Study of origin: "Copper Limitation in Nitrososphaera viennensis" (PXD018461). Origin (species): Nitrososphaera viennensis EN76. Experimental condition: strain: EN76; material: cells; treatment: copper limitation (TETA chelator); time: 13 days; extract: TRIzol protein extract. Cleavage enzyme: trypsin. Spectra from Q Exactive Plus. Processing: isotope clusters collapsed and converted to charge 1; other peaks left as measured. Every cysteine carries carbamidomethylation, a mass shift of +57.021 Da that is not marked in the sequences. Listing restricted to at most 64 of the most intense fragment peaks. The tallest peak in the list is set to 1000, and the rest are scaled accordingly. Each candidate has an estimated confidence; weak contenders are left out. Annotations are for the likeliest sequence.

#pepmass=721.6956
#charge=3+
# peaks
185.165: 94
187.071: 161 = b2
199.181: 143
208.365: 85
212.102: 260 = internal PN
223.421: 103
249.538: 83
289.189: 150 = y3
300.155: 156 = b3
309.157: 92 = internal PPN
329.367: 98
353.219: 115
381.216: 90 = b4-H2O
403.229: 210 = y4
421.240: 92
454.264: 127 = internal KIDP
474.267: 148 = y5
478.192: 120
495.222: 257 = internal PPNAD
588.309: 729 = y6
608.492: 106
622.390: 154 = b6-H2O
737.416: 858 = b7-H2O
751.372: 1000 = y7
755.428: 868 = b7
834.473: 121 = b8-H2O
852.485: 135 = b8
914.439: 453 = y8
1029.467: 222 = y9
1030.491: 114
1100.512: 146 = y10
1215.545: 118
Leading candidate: EGLVKIDPPNADYYNANAAK
Est. probability: 99%
Could also be: -
Formula: C96H147N25O32 | Matched intensity: 83% | Cleavages seen: 12 of 19 | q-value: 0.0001 | Protein: Putative Zinc uptake transporter, substrate-binding protein (NVIE_021010, A0A060HTA0) | Protein's organism: Nitrososphaera viennensis | Measured neutral mass: 2162.065 Da | Order not shown by the fragments: E1-G2, V4-D7, P9-N10, A18-K20